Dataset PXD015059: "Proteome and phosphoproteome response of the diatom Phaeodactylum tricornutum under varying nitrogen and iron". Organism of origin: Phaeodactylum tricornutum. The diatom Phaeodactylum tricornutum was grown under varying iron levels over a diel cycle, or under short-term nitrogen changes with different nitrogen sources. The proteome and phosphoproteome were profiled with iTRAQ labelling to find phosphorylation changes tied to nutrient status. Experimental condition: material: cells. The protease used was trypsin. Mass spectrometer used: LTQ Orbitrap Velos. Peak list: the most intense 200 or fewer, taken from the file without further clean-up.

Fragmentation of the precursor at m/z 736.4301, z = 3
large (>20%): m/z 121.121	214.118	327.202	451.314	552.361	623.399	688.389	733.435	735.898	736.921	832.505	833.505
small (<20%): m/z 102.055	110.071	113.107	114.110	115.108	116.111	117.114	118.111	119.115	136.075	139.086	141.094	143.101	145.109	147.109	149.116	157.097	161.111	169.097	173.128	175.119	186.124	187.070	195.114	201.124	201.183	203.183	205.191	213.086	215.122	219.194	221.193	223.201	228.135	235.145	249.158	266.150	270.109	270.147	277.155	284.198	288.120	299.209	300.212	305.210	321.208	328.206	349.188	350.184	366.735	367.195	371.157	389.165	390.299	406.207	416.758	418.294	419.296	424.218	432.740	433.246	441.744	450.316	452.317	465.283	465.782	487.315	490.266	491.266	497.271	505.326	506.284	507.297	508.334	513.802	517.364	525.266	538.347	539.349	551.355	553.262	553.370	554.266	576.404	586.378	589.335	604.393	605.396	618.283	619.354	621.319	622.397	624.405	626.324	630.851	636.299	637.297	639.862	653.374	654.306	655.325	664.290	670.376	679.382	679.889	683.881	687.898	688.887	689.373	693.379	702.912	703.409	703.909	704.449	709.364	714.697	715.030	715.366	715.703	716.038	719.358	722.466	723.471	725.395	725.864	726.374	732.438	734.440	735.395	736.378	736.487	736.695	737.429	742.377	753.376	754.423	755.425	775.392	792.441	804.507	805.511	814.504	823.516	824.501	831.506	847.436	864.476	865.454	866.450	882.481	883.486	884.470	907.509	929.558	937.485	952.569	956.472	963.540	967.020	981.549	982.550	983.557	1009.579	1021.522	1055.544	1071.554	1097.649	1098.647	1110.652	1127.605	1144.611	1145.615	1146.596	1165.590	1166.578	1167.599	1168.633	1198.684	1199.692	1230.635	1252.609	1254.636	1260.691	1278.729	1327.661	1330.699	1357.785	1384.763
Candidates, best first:
1. [iTRAQ8plex]-ISVEVPPATGETVATK[iTRAQ8plex]	near certain, 99%
Elemental formula: C84[13C]14H167N23[15N]2O31; Theoretical neutral mass: 2206.2670 Da; Cleavages seen: 14 of 15; Protein: Histone-glutamine methyltransferase (PTTT1_LOCUS19370, A0A8J9S548); Position in protein: 111-126; Residues the ladder does not order: P7-A8
Fragment ions:
102.055,immonium E
113.107,tag reporter
114.110,tag reporter
115.108,tag reporter
116.111,tag reporter
117.114,tag reporter
118.111,tag reporter
119.115,tag reporter
121.121,tag reporter
169.097,internal PA
173.128,internal TV-CO
187.070,internal GE
195.114,internal PP
201.124,internal TV
266.150,internal PPA
270.109,internal TGE-H2O
288.120,internal TGE
305.210,tag ion
367.195,internal PPAT
389.165,internal TGET
390.299,a1
418.294,b1
419.296,b1 isotope
424.218,internal PPATG
451.314,y1
452.317,y1 isotope
487.315,b2-H2O
505.326,b2
552.361,y2
553.262,internal PPATGE
554.266,internal PPATGE isotope
576.404,a3
586.378,b3-H2O
604.393,b3
605.396,b3 isotope
623.399,y3
624.405,y3 isotope
630.851,y10-H2O^2
639.862,y10^2
679.382,y11-H2O^2
679.889,y11-H2O^2 isotope
688.389,y11^2
688.887,y11^2 isotope
704.449,y4-H2O
722.466,y4
723.471,y4 isotope
733.435,b4
734.440,b4 isotope
804.507,a5
805.511,a5 isotope
814.504,b5-H2O
823.516,y5
832.505,b5
833.505,b5 isotope
929.558,b6
952.569,y6
1009.579,y7
1097.649,b8
1098.647,b8 isotope
1198.684,b9
1199.692,b9 isotope
1260.691,y10-H2O
1278.729,y10
1384.763,b11